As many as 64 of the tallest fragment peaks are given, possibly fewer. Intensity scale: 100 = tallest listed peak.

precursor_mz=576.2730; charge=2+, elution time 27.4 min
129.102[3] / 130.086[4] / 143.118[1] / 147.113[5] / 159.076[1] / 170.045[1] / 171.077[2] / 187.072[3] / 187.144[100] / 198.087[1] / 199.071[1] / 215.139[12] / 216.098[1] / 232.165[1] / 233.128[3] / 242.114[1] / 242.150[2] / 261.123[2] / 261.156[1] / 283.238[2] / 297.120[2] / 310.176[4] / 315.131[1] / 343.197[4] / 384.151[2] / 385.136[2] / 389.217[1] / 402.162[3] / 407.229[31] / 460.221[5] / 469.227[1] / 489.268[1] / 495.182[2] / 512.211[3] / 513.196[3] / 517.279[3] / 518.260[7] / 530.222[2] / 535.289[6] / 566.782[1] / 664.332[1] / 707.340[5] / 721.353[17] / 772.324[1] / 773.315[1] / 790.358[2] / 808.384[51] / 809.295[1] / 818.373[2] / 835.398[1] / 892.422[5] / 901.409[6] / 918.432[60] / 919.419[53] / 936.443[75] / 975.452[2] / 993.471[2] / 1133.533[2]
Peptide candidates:
  GTTGQMSDLNK 90%
PTMs: none; Chemical formula: C45H78N14O19S; Monoisotopic mass: 1150.5288 Da; Precursor error: +2.3 ppm; Explained intensity: 6%; Backbone bonds with an ion: 7 of 10; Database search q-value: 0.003; Taxon: Homo sapiens; Neutral mass: 1150.531 Da
Peak annotations:
mz,ion
129.102,y1-H2O
130.086,y1-NH3
147.113,y1
159.076,b2
242.114,b3-H2O
261.156,y2
489.268,y4
707.340,y6
818.373,y7-NH3
835.398,y7
892.422,y8
975.452,y9-H2O
993.471,y9
Another precursor seems to contribute: TIQSGEQPYK [z=2] - b2 215.139, y2 310.176, b3 343.197, y3 407.229, y4 535.289, y5 664.332, y6 721.353, y7 808.384, y8 936.443

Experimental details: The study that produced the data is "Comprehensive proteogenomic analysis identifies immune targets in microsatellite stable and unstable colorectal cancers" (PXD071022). The sample is from Homo sapiens. The sample: material: primary tumor tissue (colon); clinical group: colorectal adenocarcinoma; extract: HLA class I peptides (W6/32 immunoprecipitation). Prep note: protease digestion skipped. The instrument in this experiment was Orbitrap Ascend.